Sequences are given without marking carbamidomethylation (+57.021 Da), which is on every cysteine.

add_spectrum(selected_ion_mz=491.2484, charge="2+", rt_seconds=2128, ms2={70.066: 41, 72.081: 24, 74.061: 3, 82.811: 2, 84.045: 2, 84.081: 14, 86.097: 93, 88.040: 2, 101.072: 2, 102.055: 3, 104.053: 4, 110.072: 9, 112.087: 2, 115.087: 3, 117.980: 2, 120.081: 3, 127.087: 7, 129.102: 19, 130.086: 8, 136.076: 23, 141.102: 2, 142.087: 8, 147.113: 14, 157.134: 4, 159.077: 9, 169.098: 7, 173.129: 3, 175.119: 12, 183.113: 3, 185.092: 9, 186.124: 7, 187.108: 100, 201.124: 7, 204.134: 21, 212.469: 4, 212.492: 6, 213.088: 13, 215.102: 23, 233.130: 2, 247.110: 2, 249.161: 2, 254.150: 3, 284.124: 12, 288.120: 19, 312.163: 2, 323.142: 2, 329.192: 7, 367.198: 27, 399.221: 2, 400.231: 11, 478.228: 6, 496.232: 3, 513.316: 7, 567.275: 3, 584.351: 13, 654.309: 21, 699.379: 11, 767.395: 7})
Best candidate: DVISAEYGK
Probability: 99%
Mods: none | Molecular formula: C43H68N10O16 | Theoretical neutral mass: 980.4815 Da | Bond coverage: 6 of 8 | Observed mass: 980.482 Da | Order not fixed by the main ion series: D1-V2, A5-E6
Peak identities: {"72.081": "immonium V", "84.045": "immonium E-H2O", "84.081": "immonium K-NH3", "86.097": "immonium L/I", "88.040": "a1", "102.055": "immonium E", "129.102": "y1-H2O", "130.086": "y1-NH3", "136.076": "immonium Y", "147.113": "y1", "159.077": "internal-SA", "173.129": "internal-IS-CO", "183.113": "internal-IS-H2O", "186.124": "y2-H2O", "187.108": "a2", "201.124": "internal-IS", "204.134": "y2", "215.102": "b2", "288.120": "internal-SAE", "367.198": "y3", "478.228": "y4-H2O", "567.275": "y5", "654.309": "y6", "767.395": "y7"}

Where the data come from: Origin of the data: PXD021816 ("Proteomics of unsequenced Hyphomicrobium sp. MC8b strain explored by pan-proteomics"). The analysed material came from Hyphomicrobium sp. MC8b. Experimental condition: strain: MC8b; material: cells; medium: mineral minimal medium; time: exponential phase; genome: PRJEB40967. Proteolysis was carried out with trypsin. Instrument used: Q Exactive HF.